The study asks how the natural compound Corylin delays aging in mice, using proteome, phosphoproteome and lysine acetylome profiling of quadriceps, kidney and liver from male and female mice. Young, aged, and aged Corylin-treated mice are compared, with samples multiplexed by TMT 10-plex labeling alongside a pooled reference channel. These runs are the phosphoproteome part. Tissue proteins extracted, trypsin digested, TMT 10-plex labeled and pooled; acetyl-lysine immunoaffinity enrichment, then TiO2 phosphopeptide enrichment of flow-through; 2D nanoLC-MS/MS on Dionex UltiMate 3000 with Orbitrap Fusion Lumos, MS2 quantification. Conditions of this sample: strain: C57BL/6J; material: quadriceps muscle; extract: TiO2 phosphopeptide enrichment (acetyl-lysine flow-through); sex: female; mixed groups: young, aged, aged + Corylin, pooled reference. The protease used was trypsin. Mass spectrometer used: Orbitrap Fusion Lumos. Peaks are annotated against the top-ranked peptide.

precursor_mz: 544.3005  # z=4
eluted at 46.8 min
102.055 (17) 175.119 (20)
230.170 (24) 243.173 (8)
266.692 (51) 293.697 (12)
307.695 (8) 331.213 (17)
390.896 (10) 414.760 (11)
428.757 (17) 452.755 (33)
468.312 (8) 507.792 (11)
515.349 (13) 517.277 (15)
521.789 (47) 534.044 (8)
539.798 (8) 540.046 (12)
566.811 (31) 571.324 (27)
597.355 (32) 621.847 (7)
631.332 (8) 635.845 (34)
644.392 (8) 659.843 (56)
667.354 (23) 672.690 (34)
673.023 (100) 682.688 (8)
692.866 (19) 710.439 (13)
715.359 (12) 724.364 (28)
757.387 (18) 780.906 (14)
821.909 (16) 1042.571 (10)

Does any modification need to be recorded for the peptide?
Yes, the peptide carries a TMT 6/10/11-plex tag on the N-terminus, deamidation on Q12 and a TMT 6/10/11-plex tag on K13.

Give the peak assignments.
175.119 = y1 +R, 266.692 = y2²⁺ +K[TMT6plex], 331.213 = y3²⁺ +Q[Deamidated], 452.755 = y5²⁺ +NE, 517.277 = y6²⁺ +E, 566.811 = y7²⁺ +V, 631.332 = y8²⁺ +E, 659.843 = y9²⁺ +G, 724.364 = y10²⁺ +E, 780.906 = y11²⁺ +L, 243.173 = b2²⁺ +[TMT6plex]-VR, 307.695 = b3²⁺ +E, 428.757 = b5²⁺ +LE, 1042.571 = b7 +GE, 521.789 = b7²⁺, 571.324 = b8²⁺ +V, 635.845 = b9²⁺ +E, 692.866 = b10²⁺ +N, 757.387 = b11²⁺ +E, 821.909 = b12²⁺ +Q[Deamidated], 515.349 = y2-NH3, 644.392 = y3-NH3, 715.359 = y10-H2O²⁺, 468.312 = b2-NH3, 597.355 = b3-NH3, 710.439 = b4-NH3, 539.798 = parent-H2O⁴⁺, 540.046 = parent-NH3⁴⁺, 102.055 = imm. E, 230.170 = whole tag

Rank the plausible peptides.
[TMT6plex]-VRELEGEVENEQ[Deamidated]K[TMT6plex]R
Chance of being right: 0.99
Other contenders: none

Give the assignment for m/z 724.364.
The peak at m/z 724.364 is the ion y10²⁺, which here means the last 10 residues (EGEVENEQKR), charge 2+.

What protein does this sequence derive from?
Myosin-1 (Myh1, Q5SX40), residues 1826 to 1839 (other genes whose proteins hold it: 1).